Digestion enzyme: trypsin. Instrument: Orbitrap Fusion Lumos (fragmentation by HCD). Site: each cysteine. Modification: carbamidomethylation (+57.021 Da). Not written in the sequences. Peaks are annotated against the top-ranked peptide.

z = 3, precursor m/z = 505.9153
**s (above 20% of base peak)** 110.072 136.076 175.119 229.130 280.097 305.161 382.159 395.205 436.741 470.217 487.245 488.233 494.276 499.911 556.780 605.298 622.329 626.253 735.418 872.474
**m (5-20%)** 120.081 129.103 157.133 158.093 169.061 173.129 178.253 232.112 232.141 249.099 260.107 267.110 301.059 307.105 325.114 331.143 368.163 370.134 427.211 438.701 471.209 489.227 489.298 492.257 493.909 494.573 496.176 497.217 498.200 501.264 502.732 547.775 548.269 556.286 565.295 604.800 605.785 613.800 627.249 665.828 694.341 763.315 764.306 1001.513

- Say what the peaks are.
  y1 175.119
y2 232.141
y3 395.205
y4 494.276
y5 622.329
y6 735.418
y7 872.474
y7++ 436.741
y8 1001.513
y8++ 501.264
y9++ 565.295
y11++ 665.828
y12++ 694.341
y5-NH3 605.298
y8-H2O++ 492.257
y9-H2O++ 556.286
y9-NH3++ 556.780
y10-NH3++ 613.800
b2-NH3 169.061
b4-NH3 370.134
b5-H2O 497.217
b5-NH3 498.200
b6-H2O 626.253
b7-H2O 763.315
b7-NH3 764.306
b7-H2O++ 382.159
b8-H2O++ 438.701
b9-H2O++ 502.732
a2 158.093
precursor-H2O+++ 499.911
int EH-H2O 249.099
int EH 267.110
imm. H 110.072
imm. Y 136.076

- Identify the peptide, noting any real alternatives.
  QGSNQEHLQVYGR (confidence 99%)

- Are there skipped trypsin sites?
  No.

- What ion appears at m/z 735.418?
  At m/z 735.418: y6, corresponding to the last 6 residues (LQVYGR), charge 1+.